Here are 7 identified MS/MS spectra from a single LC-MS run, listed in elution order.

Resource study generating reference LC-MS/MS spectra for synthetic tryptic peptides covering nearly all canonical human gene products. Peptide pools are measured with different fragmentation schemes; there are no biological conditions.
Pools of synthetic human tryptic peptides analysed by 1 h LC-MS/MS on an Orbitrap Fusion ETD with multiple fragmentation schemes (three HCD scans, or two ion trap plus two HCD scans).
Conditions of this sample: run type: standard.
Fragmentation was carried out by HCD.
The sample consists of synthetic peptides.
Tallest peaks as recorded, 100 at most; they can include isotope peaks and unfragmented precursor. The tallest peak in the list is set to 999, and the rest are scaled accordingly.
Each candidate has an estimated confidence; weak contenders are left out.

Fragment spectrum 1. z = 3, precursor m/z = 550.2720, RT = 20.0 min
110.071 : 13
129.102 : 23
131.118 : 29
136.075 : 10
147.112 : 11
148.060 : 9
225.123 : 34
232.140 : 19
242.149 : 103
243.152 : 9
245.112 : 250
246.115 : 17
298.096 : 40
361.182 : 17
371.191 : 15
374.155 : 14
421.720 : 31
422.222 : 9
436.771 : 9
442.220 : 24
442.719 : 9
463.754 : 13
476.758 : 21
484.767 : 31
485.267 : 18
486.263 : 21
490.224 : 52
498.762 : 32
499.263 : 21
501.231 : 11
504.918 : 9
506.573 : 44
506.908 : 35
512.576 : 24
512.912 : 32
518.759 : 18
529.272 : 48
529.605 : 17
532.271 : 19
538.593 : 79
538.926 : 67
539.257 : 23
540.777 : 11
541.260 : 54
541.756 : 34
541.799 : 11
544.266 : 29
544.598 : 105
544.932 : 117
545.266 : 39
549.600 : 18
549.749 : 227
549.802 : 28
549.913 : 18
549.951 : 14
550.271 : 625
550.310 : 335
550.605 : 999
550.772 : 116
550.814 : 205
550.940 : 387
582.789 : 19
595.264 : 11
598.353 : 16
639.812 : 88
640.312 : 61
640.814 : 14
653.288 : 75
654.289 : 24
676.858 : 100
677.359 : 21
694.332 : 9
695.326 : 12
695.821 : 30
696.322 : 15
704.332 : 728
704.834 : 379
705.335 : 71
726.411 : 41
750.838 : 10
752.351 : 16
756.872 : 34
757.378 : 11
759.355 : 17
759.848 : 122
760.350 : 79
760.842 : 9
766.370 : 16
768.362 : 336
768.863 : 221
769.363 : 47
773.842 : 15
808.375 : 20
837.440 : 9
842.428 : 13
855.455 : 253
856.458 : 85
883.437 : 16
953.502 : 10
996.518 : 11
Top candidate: IQENQRNLYEEGR, probability 99%
Assigned peaks: {"232.140": "y2", "361.182": "y3", "490.224": "y4", "653.288": "y5", "766.370": "y6", "518.759": "y8 2+", "582.789": "y9 2+", "639.812": "y10 2+", "704.332": "y11 2+", "768.362": "y12 2+", "512.576": "y12 3+", "242.149": "b2", "371.191": "b3", "883.437": "b7", "442.220": "b7 2+", "996.518": "b8", "498.762": "b8 2+", "695.326": "y11-H2O 2+", "695.821": "y11-NH3 2+", "759.355": "y12-H2O 2+", "759.848": "y12-NH3 2+", "225.123": "b2-NH3", "544.266": "prec-H2O 3+", "544.598": "prec-NH3 3+", "550.271": "prec 3+", "136.075": "imm Y", "243.152": "b2 isotope", "442.719": "b7 2+ isotope", "499.263": "b8 2+ isotope", "512.912": "y12 3+ isotope", "544.932": "prec-NH3 3+ isotope", "545.266": "prec-NH3 3+ 2nd isotope", "550.605": "prec 3+ isotope", "550.940": "prec 3+ 2nd isotope", "640.312": "y10 2+ isotope", "640.814": "y10 2+ 2nd isotope", "654.289": "y5 isotope", "696.322": "y11-NH3 2+ isotope", "704.834": "y11 2+ isotope", "705.335": "y11 2+ 2nd isotope", "760.350": "y12-NH3 2+ isotope", "768.863": "y12 2+ isotope", "769.363": "y12 2+ 2nd isotope"}

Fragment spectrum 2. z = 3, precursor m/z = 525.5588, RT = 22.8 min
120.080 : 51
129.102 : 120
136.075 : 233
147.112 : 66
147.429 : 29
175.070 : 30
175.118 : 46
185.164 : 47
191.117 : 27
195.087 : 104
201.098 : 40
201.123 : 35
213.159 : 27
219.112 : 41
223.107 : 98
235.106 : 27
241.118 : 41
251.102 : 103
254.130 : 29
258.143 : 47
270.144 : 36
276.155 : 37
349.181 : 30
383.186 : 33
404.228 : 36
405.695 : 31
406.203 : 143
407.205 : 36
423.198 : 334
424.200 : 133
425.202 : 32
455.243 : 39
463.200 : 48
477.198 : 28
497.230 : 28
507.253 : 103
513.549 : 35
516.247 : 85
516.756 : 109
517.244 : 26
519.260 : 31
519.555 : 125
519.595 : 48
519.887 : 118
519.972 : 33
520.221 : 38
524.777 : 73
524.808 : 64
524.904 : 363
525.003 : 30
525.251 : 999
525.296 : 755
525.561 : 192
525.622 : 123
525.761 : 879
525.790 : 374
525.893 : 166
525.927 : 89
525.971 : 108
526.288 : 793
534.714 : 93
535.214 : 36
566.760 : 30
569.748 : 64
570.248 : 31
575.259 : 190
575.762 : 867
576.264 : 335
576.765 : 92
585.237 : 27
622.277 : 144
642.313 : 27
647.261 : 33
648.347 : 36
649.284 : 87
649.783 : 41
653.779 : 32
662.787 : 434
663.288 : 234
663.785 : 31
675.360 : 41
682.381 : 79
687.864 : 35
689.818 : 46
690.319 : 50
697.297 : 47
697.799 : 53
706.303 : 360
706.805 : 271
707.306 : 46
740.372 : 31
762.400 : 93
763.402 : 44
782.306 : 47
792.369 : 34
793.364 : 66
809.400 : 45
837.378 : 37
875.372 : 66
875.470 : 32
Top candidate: YSWREAC(+57.02)DTGSSR, probability 99%
Assigned peaks: {"175.118": "y1", "349.181": "y3", "406.203": "y4", "507.253": "y5", "254.130": "y5 2+", "622.277": "y6", "782.306": "y7", "569.748": "y10 2+", "662.787": "y11 2+", "706.303": "y12 2+", "251.102": "b2", "793.364": "b6", "477.198": "b7 2+", "534.714": "b8 2+", "585.237": "b9 2+", "653.779": "y11-H2O 2+", "697.297": "y12-H2O 2+", "223.107": "a2", "519.555": "prec-H2O 3+", "525.561": "prec 3+", "136.075": "imm Y", "407.205": "y4 isotope", "519.887": "prec-H2O 3+ isotope", "520.221": "prec-H2O 3+ 2nd isotope", "535.214": "b8 2+ isotope", "570.248": "y10 2+ isotope", "663.288": "y11 2+ isotope", "663.785": "y11 2+ 2nd isotope", "697.799": "y12-H2O 2+ isotope", "706.805": "y12 2+ isotope", "707.306": "y12 2+ 2nd isotope"}

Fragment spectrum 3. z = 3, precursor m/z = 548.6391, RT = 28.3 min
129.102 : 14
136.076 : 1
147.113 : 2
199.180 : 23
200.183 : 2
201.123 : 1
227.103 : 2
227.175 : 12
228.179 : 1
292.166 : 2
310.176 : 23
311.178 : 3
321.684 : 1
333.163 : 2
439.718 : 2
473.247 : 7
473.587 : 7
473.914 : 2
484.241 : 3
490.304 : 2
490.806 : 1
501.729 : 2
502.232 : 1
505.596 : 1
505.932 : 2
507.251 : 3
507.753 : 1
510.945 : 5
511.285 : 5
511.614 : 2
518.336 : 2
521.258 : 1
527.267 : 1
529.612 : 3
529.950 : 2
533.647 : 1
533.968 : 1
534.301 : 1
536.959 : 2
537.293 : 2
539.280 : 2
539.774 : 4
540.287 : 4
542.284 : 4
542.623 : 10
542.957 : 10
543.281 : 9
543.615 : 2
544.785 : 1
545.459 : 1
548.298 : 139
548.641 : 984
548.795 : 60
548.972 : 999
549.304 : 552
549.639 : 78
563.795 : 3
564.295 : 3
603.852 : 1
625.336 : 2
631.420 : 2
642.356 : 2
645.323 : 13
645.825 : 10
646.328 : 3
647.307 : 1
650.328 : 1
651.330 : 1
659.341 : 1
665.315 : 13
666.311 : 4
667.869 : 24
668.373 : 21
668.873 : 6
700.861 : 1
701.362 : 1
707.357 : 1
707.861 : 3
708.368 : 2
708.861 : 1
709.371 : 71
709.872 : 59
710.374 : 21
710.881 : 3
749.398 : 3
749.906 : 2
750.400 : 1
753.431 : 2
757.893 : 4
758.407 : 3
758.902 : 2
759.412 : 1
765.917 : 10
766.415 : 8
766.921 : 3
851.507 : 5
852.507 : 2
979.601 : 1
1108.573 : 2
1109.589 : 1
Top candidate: LIKYIGYKPEEYK, probability 99%
Assigned peaks: {"147.113": "y1", "310.176": "y2", "665.315": "y5", "333.163": "y5 2+", "507.251": "y8 2+", "563.795": "y9 2+", "645.323": "y10 2+", "709.371": "y11 2+", "473.247": "y11 3+", "765.917": "y12 2+", "510.945": "y12 3+", "227.175": "b2", "518.336": "b4", "631.420": "b5", "851.507": "b7", "979.601": "b8", "490.304": "b8 2+", "667.869": "b11 2+", "749.398": "b12 2+", "129.102": "y1-H2O", "292.166": "y2-H2O", "647.307": "y5-H2O", "1108.573": "y9-H2O", "700.861": "y11-NH3 2+", "199.180": "a2", "548.641": "prec 3+", "227.103": "internal PE", "484.241": "internal KPEE", "136.076": "imm Y", "200.183": "a2 isotope", "228.179": "b2 isotope", "311.178": "y2 isotope", "473.587": "y11 3+ isotope", "490.806": "b8 2+ isotope", "507.753": "y8 2+ isotope", "548.972": "prec 3+ isotope", "549.304": "prec 3+ 2nd isotope", "549.639": "prec 3+ 3rd isotope", "564.295": "y9 2+ isotope", "645.825": "y10 2+ isotope", "646.328": "y10 2+ 2nd isotope", "668.373": "b11 2+ isotope", "668.873": "b11 2+ 2nd isotope", "701.362": "y11-NH3 2+ isotope", "709.872": "y11 2+ isotope", "710.374": "y11 2+ 2nd isotope", "710.881": "y11 2+ 3rd isotope", "749.906": "b12 2+ isotope", "766.415": "y12 2+ isotope", "766.921": "y12 2+ 2nd isotope", "852.507": "b7 isotope"}

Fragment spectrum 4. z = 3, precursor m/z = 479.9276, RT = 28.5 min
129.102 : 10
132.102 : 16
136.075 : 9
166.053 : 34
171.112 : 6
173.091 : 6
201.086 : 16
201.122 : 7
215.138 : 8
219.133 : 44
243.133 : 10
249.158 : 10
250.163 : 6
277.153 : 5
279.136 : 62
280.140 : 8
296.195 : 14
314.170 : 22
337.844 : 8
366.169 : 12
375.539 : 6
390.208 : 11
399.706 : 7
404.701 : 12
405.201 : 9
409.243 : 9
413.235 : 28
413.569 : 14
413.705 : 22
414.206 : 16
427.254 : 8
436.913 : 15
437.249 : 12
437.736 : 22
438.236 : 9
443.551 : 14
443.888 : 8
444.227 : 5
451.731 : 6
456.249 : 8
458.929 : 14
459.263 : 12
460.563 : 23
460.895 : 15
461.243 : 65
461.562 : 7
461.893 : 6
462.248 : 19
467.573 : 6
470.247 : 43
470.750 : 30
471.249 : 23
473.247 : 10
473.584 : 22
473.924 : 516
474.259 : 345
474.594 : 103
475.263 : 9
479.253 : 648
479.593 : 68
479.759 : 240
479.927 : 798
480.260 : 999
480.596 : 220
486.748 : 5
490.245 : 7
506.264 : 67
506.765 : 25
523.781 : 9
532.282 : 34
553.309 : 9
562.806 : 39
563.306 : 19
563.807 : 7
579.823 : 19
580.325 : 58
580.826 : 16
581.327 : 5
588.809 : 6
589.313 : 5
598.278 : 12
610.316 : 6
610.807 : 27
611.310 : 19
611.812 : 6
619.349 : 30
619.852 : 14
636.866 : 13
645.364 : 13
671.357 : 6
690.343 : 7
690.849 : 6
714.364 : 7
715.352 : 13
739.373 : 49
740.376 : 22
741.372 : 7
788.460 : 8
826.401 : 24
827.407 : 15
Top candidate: EALLHAAWARGSR, probability 90%
Assigned peaks: {"437.736": "y8 2+", "506.264": "y9 2+", "562.806": "y10 2+", "375.539": "y10 3+", "619.349": "y11 2+", "413.235": "y11 3+", "436.913": "y12 3+", "201.086": "b2", "314.170": "b3", "427.254": "b4", "588.809": "b11 2+", "409.243": "b4-H2O", "473.247": "b9-H2O 2+", "173.091": "a2", "473.924": "prec-H2O 3+", "479.927": "prec 3+", "280.140": "internal HAA", "471.249": "internal WARG", "413.569": "y11 3+ isotope", "437.249": "y12 3+ isotope", "438.236": "y8 2+ isotope", "474.259": "prec-H2O 3+ isotope", "474.594": "prec-H2O 3+ 2nd isotope", "480.260": "prec 3+ isotope", "480.596": "prec 3+ 2nd isotope", "506.765": "y9 2+ isotope", "563.306": "y10 2+ isotope", "563.807": "y10 2+ 2nd isotope", "589.313": "b11 2+ isotope", "619.852": "y11 2+ isotope"}

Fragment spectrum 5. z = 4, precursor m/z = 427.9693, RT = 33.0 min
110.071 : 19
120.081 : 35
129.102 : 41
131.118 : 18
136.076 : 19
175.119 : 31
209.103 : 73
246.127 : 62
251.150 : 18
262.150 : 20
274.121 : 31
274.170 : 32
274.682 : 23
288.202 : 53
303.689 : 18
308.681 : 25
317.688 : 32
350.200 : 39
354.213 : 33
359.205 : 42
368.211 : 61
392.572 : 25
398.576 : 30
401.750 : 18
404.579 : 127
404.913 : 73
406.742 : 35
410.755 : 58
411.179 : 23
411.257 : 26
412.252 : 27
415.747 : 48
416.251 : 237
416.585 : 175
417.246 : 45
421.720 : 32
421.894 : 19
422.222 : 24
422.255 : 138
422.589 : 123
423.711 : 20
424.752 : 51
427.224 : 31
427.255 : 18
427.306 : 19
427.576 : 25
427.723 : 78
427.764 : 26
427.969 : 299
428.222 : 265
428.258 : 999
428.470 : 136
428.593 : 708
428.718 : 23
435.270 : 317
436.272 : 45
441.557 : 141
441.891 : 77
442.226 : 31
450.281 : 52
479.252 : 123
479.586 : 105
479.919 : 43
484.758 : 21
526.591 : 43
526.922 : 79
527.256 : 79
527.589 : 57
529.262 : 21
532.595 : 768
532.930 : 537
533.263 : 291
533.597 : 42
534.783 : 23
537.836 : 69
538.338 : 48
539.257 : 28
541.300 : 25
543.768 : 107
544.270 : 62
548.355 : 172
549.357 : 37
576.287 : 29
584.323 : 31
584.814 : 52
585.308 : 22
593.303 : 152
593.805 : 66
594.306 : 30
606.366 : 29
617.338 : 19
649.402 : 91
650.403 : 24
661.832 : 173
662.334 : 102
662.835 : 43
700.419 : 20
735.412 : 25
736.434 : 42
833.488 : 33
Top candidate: LC(+57.02)IHVYRLDNYSR, probability 99%
Assigned peaks: {"175.119": "y1", "262.150": "y2", "539.257": "y4", "543.768": "y8 2+", "593.303": "y9 2+", "661.832": "y10 2+", "441.557": "y10 3+", "479.252": "y11 3+", "532.595": "y12 3+", "274.121": "b2", "246.127": "a2", "423.711": "prec-NH3 4+", "427.969": "prec 4+", "411.179": "internal C(+57.02)IH", "110.071": "imm H", "136.076": "imm Y", "428.222": "prec 4+ isotope", "428.470": "prec 4+ 2nd isotope", "428.718": "prec 4+ 3rd isotope", "441.891": "y10 3+ isotope", "442.226": "y10 3+ 2nd isotope", "479.586": "y11 3+ isotope", "479.919": "y11 3+ 2nd isotope", "532.930": "y12 3+ isotope", "533.263": "y12 3+ 2nd isotope", "533.597": "y12 3+ 3rd isotope", "544.270": "y8 2+ isotope", "593.805": "y9 2+ isotope", "594.306": "y9 2+ 2nd isotope", "662.334": "y10 2+ isotope", "662.835": "y10 2+ 2nd isotope"}

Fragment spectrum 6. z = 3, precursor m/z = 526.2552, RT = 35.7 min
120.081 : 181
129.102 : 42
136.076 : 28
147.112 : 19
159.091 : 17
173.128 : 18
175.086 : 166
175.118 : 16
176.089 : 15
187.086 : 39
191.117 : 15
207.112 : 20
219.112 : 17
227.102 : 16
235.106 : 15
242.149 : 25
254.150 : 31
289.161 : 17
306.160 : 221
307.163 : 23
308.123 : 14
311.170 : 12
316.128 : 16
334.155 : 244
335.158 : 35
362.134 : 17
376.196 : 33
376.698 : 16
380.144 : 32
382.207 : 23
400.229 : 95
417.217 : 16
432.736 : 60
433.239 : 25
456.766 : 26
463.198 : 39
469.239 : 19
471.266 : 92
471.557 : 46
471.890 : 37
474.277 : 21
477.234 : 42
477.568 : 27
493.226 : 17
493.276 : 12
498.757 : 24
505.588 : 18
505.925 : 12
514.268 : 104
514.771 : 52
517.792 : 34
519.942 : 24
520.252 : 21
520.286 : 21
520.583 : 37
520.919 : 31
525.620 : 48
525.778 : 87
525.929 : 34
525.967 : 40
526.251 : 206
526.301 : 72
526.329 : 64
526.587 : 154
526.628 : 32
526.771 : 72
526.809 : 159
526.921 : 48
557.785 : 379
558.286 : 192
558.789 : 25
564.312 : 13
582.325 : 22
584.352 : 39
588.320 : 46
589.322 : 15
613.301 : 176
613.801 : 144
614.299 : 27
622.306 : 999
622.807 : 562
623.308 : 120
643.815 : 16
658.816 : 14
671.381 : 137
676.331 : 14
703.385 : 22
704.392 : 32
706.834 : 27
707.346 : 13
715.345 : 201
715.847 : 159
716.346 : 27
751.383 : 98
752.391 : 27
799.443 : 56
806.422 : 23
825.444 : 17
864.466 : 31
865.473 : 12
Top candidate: FWESYIYNGKGGR, probability 99%
Assigned peaks: {"175.118": "y1", "289.161": "y3", "474.277": "y5", "588.320": "y6", "751.383": "y7", "376.196": "y7 2+", "864.466": "y8", "432.736": "y8 2+", "514.268": "y9 2+", "557.785": "y10 2+", "622.306": "y11 2+", "715.345": "y12 2+", "477.234": "y12 3+", "334.155": "b2", "463.198": "b3", "400.229": "y4-NH3", "613.301": "y11-H2O 2+", "706.834": "y12-NH3 2+", "306.160": "a2", "520.252": "prec-H2O 3+", "520.583": "prec-NH3 3+", "526.251": "prec 3+", "316.128": "internal WE", "362.134": "internal ESY-H2O", "380.144": "internal ESY", "493.226": "internal ESYI", "120.081": "imm F", "136.076": "imm Y", "159.091": "imm W", "307.163": "a2 isotope", "335.158": "b2 isotope", "376.698": "y7 2+ isotope", "433.239": "y8 2+ isotope", "477.568": "y12 3+ isotope", "514.771": "y9 2+ isotope", "520.919": "prec-NH3 3+ isotope", "526.587": "prec 3+ isotope", "558.286": "y10 2+ isotope", "558.789": "y10 2+ 2nd isotope", "589.322": "y6 isotope", "613.801": "y11-H2O 2+ isotope", "614.299": "y11-H2O 2+ 2nd isotope", "622.807": "y11 2+ isotope", "623.308": "y11 2+ 2nd isotope", "715.847": "y12 2+ isotope", "716.346": "y12 2+ 2nd isotope", "752.391": "y7 isotope", "865.473": "y8 isotope"}

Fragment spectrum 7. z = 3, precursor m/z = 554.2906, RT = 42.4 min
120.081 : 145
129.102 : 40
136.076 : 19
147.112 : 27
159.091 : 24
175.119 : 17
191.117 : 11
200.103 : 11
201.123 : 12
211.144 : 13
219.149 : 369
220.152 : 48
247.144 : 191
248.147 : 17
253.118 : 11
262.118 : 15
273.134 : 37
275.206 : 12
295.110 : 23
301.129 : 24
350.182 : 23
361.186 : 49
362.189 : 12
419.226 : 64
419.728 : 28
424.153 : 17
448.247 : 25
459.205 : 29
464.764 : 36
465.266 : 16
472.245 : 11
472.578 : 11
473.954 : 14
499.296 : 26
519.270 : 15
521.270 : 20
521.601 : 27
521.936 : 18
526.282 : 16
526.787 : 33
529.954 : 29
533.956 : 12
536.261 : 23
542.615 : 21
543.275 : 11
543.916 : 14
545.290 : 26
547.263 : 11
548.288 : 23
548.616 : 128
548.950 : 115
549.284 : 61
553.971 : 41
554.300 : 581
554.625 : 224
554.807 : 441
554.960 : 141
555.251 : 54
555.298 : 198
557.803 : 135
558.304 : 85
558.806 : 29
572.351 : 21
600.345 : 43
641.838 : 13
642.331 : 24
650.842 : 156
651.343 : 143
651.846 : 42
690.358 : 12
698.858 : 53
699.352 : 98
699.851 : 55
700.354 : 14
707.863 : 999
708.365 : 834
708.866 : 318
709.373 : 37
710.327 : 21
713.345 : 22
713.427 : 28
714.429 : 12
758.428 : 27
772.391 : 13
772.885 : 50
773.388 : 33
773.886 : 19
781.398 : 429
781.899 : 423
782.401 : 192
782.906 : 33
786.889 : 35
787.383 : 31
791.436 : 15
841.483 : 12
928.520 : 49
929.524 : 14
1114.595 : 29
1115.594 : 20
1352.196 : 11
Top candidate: VFNWWSQLTSHKK, probability 99%
Assigned peaks: {"147.112": "y1", "275.206": "y2", "499.296": "y4", "600.345": "y5", "713.427": "y6", "841.483": "y7", "928.520": "y8", "464.764": "y8 2+", "1114.595": "y9", "557.803": "y9 2+", "650.842": "y10 2+", "707.863": "y11 2+", "472.245": "y11 3+", "781.398": "y12 2+", "521.270": "y12 3+", "247.144": "b2", "361.186": "b3", "547.263": "b4", "129.102": "y1-H2O", "641.838": "y10-H2O 2+", "642.331": "y10-NH3 2+", "698.858": "y11-H2O 2+", "699.352": "y11-NH3 2+", "772.391": "y12-H2O 2+", "772.885": "y12-NH3 2+", "219.149": "a2", "519.270": "a4", "548.288": "prec-H2O 3+", "548.616": "prec-NH3 3+", "262.118": "internal FN", "273.134": "internal NW-CO", "301.129": "internal NW", "120.081": "imm F", "159.091": "imm W", "220.152": "a2 isotope", "248.147": "b2 isotope", "362.189": "b3 isotope", "465.266": "y8 2+ isotope", "472.578": "y11 3+ isotope", "521.601": "y12 3+ isotope", "521.936": "y12 3+ 2nd isotope", "548.950": "prec-NH3 3+ isotope", "549.284": "prec-NH3 3+ 2nd isotope", "558.304": "y9 2+ isotope", "558.806": "y9 2+ 2nd isotope", "651.343": "y10 2+ isotope", "651.846": "y10 2+ 2nd isotope", "699.851": "y11-NH3 2+ isotope", "700.354": "y11-NH3 2+ 2nd isotope", "708.365": "y11 2+ isotope", "708.866": "y11 2+ 2nd isotope", "709.373": "y11 2+ 3rd isotope", "714.429": "y6 isotope", "773.388": "y12-NH3 2+ isotope", "773.886": "y12-NH3 2+ 2nd isotope", "781.899": "y12 2+ isotope", "782.401": "y12 2+ 2nd isotope", "782.906": "y12 2+ 3rd isotope", "929.524": "y8 isotope", "1115.594": "y9 isotope"}